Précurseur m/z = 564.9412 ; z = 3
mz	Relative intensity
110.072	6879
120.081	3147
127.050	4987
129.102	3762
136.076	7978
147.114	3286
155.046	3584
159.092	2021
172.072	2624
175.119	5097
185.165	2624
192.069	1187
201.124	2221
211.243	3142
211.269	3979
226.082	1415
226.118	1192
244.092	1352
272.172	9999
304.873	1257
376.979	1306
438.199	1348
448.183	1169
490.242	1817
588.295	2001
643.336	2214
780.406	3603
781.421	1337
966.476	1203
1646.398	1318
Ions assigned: y2 at 272.172, imm H at 110.072, y1 at 175.119, y6 at 780.406, b2-NH3 at 155.046, b2 at 172.072, y5 at 643.336, imm W at 159.092, internal-NE-H2O at 226.082, internal-NE at 244.092, y7 at 966.476
Top candidate: GNENVVNWHEIEPR [probable, 90%]
Modifications: none | Formula: C73H109N23O24 | Intensity explained: 45% | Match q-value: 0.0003 | Residues whose order the peaks leave open: G1-N2, E3-N7, E10-E12

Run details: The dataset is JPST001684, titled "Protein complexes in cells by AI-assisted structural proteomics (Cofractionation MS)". Source organism: Bacillus subtilis subsp. subtilis str. 168. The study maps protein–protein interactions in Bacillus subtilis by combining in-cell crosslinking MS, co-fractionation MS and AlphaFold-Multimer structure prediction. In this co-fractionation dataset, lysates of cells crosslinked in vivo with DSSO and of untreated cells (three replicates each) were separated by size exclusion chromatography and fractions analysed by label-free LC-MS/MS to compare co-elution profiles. Recorded for this sample: strain: 168. The protease used was trypsin. Data acquired on Q Exactive.